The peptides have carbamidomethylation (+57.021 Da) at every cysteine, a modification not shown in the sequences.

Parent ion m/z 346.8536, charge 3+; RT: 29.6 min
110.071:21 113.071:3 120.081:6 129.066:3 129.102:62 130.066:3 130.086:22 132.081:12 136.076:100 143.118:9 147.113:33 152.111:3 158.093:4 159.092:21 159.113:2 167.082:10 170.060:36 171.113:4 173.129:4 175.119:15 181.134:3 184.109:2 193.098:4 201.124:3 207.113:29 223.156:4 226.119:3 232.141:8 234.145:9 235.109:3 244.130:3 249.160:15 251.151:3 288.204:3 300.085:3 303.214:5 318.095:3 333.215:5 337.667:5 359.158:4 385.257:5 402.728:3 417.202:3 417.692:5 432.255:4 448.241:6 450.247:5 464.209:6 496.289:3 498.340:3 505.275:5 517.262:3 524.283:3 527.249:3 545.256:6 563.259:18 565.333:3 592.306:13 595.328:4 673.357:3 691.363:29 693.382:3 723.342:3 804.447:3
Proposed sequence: AYIKDDSVK
Confidence: very strong, 99%
Chemical formula: C46H75N11O16
Error: -0.3 ppm
Observed mass: 1037.539 Da
Assignments: 147.113 (y1); 333.215 (y3); 448.241 (y4); 691.363 (y6); 804.447 (y7); 402.728 (y7 2+); 235.109 (b2); 129.102 (y1-H2O); 130.086 (y1-NH3); 545.256 (y5-H2O); 673.357 (y6-H2O); 207.113 (a2); 244.130 (KD internal); 300.085 (DDS-H2O internal); 318.095 (DDS internal); 359.158 (KDD internal); 136.076 (imm(Y))

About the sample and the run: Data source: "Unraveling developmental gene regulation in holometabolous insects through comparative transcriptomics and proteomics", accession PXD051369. The specimen is from Bombyx mori. Digestion: trypsin. Instrument = Orbitrap Exploris 480; fragmentation = HCD.